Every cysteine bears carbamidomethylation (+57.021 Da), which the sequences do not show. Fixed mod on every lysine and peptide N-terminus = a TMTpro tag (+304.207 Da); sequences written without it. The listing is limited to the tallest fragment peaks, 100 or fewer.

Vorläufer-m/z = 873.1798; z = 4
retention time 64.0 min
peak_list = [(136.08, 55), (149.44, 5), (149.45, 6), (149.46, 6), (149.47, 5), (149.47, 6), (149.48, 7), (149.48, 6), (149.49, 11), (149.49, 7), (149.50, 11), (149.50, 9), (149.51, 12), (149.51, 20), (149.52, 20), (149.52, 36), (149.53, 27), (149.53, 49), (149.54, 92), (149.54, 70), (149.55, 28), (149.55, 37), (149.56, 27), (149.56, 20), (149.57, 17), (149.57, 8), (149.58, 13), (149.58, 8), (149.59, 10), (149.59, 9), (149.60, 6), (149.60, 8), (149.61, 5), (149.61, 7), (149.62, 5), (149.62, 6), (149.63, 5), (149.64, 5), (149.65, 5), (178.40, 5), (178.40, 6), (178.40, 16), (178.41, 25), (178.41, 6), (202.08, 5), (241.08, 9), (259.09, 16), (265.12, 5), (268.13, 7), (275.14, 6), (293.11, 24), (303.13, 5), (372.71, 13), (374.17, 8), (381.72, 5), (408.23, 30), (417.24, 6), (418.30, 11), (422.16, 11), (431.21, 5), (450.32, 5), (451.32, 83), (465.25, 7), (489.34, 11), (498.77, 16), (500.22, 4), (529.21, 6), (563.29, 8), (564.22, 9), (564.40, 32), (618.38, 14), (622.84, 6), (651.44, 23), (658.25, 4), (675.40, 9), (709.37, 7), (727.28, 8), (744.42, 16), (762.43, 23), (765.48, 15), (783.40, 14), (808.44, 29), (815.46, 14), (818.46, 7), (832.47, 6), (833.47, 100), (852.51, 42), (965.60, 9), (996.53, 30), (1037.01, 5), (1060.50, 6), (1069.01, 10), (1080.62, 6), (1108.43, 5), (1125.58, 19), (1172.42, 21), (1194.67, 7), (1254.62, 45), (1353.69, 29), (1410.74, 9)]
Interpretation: LAEGSAYEEVPTSM(+15.99)MYSENDISNSIK [0.50]; or LAEGSAYEEVPTSMM(+15.99)YSENDISNSIK [0.45]
Same sequence; the site is what is uncertain.
Annotated peaks (best match): 451.32 = y1 +K | 564.40 = y2 +I | 651.44 = y3 +S | 765.48 = y4 +N | 852.51 = y5 +S | 965.60 = y6 +I | 1080.62 = y7 +D | 1194.67 = y8 +N | 1410.74 = y10 +SE | 1069.01 = y16²⁺ | 418.30 = b1 +L | 489.34 = b2 +A | 618.38 = b3 +E | 675.40 = b4 +G | 762.43 = b5 +S | 833.47 = b6 +A | 996.53 = b7 +Y | 1125.58 = b8 +E | 1254.62 = b9 +E | 1353.69 = b10 +V | 1037.01 = y16-CH4SO²⁺ | 1060.50 = y16-NH3²⁺ | 744.42 = b5-H2O | 815.46 = b6-H2O | 422.16 = internal YEE | 564.22 = internal PTSM(+15.99)M | 727.28 = internal PTSM(+15.99)MY | 136.08 = imm. Y

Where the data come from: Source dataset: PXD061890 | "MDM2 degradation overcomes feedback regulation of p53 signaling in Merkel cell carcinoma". Sample species: Homo sapiens. Protein cleavage by trypsin. Setup: Orbitrap Fusion Lumos, HCD.